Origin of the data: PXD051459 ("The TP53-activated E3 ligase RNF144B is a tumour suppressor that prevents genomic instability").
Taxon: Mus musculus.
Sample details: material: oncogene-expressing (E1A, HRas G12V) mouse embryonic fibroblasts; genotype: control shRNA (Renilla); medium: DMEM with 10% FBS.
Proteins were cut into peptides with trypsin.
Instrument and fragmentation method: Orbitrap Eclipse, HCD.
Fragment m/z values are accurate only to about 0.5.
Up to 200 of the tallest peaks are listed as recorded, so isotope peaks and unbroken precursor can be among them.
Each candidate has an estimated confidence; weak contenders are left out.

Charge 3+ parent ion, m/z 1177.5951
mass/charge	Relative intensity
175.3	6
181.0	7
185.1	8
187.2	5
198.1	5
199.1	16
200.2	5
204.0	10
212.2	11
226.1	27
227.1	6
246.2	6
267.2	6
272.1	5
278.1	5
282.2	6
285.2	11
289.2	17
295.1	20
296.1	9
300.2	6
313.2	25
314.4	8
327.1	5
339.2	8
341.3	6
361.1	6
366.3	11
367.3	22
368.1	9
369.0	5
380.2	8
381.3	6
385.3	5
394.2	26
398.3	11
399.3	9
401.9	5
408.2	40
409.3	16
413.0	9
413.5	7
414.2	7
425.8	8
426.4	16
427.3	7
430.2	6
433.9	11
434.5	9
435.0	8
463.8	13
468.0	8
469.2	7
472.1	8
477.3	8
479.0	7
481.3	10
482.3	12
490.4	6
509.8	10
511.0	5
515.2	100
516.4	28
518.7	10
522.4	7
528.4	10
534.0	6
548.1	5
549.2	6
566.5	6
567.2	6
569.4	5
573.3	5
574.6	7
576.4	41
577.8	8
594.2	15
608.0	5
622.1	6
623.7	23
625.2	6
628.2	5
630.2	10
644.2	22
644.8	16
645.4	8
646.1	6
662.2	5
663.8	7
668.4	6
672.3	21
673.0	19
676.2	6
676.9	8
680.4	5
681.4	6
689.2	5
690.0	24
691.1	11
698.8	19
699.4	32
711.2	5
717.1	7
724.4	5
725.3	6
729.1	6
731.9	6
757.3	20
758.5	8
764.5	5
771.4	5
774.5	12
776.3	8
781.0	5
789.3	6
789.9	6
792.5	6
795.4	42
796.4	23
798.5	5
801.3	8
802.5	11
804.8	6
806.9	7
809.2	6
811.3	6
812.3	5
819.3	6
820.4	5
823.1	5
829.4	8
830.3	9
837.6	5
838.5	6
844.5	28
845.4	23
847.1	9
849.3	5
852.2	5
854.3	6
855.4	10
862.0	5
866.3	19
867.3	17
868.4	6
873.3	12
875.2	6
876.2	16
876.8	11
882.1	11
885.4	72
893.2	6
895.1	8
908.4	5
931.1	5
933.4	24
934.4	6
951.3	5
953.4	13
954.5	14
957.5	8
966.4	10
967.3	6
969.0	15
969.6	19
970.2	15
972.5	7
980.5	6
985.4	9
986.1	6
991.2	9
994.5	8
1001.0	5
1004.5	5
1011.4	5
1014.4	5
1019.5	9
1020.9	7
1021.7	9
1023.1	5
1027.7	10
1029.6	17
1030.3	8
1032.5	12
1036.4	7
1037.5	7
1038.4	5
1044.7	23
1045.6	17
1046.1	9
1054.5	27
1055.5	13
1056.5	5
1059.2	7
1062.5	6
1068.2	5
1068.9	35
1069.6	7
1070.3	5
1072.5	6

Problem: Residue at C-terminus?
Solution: R = arginine.

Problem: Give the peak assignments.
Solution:
y4	515.2
y16²⁺	885.4
b7	795.4
y4 13C	516.4
y7	844.5
b10	1054.5
b7 13C	796.4
y9	1044.7
y5	644.2
y6	757.3
b13²⁺	698.8
b8	866.3
y9 13C	1045.6
y2	289.2
y18²⁺	969.0
b9	953.4
b10 13C	1055.5
b8²⁺	433.9
b7²⁺	398.3
b2	285.2
b17²⁺	882.1
y19²⁺	1019.5
b9²⁺	477.3
y6 13C	758.5
y8	957.5
b6	680.4

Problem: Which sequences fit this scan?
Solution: RQQPIGDASTLQTPTPAPQSIPSDSLSLEPENR (99%)